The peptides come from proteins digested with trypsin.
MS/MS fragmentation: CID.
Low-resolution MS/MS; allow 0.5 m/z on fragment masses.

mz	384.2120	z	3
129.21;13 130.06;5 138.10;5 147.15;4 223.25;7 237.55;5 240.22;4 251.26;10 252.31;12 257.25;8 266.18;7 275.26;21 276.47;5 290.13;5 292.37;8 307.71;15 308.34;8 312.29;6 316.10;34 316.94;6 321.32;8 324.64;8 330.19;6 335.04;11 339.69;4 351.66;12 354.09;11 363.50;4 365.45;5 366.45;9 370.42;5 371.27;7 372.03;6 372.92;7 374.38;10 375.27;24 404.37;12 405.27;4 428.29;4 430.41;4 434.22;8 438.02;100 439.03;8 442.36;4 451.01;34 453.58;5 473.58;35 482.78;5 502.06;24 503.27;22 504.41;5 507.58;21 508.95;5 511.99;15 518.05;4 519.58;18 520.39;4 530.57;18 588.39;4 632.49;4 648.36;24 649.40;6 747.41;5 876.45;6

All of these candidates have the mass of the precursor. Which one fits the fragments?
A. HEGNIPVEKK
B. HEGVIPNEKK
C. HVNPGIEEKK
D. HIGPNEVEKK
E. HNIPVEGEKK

Answer: D

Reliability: high
Assignments:
y1	147.15
y2	275.26
y3	404.37
y4++	252.31
y5	632.49
y8++	451.01
y9++	507.58
b2	251.26
b3	308.34
b5	519.58
b6	648.36
b7	747.41
b8	876.45
y1-H2O	129.21
y2-H2O	257.25
y5-H2O++	307.71
a2	223.25
b5 13C	520.39
b6 13C	649.40